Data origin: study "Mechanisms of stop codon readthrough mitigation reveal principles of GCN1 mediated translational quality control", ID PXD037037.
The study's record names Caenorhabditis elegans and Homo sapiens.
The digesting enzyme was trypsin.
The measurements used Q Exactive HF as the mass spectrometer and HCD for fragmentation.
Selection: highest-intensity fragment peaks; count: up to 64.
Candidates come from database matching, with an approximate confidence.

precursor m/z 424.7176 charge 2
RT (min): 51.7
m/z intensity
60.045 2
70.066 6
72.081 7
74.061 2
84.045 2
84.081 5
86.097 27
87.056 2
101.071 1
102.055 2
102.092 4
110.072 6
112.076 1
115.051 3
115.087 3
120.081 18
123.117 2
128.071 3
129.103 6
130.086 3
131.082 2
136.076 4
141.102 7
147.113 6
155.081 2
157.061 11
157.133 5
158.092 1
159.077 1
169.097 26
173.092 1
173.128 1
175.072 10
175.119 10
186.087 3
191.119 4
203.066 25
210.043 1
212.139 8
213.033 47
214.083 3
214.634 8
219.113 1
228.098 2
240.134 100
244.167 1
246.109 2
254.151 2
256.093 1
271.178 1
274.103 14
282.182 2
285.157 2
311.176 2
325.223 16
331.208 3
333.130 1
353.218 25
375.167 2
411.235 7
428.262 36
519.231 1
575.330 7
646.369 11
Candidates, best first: {"SDAFPGVR": "near certain, 99%"}
Calculated monoisotopic mass: 847.4188 Da
Error: +2.2 ppm
Explained intensity: 32%
Bond coverage: 5 of 7
Observed mass: 847.421 Da
Order not shown by the fragments: S1-D2, G6-V7
Peak annotations:
a1	60.045
P immonium	70.066
V immonium	72.081
F immonium	120.081
y1-NH3	158.092
a2	175.072
y1	175.119
b2	203.066
y4++	214.634
a3	246.109
internal PGV	254.151
b3-H2O	256.093
b3	274.103
y3	331.208
y4-NH3	411.235
y4	428.262
y5	575.330
y6	646.369